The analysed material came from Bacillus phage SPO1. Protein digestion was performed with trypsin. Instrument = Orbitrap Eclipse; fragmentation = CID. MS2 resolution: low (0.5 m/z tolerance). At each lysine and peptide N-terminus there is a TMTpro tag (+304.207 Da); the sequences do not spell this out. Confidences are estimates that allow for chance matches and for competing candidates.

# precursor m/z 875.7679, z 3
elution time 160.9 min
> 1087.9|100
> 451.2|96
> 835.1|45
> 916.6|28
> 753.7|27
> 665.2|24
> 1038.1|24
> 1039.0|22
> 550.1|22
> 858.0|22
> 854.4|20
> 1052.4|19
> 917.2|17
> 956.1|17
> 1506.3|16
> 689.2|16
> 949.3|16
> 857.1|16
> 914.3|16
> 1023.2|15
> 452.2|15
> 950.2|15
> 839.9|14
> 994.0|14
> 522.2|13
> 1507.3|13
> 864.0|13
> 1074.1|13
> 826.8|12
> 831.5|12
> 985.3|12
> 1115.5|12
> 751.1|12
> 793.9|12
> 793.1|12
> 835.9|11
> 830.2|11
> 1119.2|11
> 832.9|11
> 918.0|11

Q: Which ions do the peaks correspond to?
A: [(1087.9, "b15 2+"), (451.2, "y1"), (835.1, "b11 2+"), (916.6, "b12 2+"), (753.7, "b10 2+"), (665.2, "y3"), (1038.1, "b14 2+"), (550.1, "y2"), (956.1, "y5"), (689.2, "b9 2+"), (914.3, "b5"), (452.2, "y1 iso1"), (985.3, "b6"), (751.1, "b4"), (793.1, "y4"), (1119.2, "y6")]

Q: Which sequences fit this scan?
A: ADIFYANDYEYYQDVK, probability 99%

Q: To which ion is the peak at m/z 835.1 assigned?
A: Assignment for m/z 835.1: b11 2+, i.e. the first 11 residues (ADIFYANDYEY), charge 2+.

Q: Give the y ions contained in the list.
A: y1, y2, y3, y4, y5 and y6.

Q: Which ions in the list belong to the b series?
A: b4, b5, b6, b9, b10, b11, b12, b14 and b15.